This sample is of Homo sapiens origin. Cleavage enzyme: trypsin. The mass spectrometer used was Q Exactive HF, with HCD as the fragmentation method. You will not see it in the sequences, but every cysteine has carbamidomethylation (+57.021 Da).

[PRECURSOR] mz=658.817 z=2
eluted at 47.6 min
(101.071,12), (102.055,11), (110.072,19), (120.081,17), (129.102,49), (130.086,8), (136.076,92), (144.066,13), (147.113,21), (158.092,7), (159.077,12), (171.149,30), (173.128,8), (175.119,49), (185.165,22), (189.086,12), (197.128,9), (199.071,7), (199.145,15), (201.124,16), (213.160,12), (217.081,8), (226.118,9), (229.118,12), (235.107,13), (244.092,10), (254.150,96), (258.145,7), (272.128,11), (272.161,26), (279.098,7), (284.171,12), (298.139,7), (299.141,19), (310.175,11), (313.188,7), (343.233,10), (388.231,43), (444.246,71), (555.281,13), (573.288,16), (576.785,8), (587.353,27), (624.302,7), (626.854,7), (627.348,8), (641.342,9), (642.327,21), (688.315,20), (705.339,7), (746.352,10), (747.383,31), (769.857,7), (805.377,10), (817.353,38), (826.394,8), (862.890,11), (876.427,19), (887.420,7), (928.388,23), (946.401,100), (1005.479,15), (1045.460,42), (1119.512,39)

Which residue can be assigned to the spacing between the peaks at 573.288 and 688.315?
Gap of 115.027 observed, consistent with residue mass 115.027 for aspartate (D).

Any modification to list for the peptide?
No, none to report.

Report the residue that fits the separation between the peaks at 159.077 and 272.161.
With a residue mass of 113.084, leucine or isoleucine (L/I) matches the gap of 113.084.

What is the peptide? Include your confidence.
ASLVEEDEPAEK (confidence 99%)

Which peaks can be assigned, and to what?
y(8) at 946.40, b(3)-H2O at 254.15, y(4) at 444.25, y(1)-H2O at 129.10, y(9) at 1045.46, y(7) at 817.35, b(3) at 272.16, y(8)-H2O at 928.39, y(1) at 147.11, y(6) at 688.32, y(5) at 573.29, y(5)-H2O at 555.28, b(2) at 159.08, imm(E) at 102.06, y(1)-NH3 at 130.09, int EPA at 298.14, y(2)-H2O at 258.15

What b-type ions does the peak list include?
b2 and b3.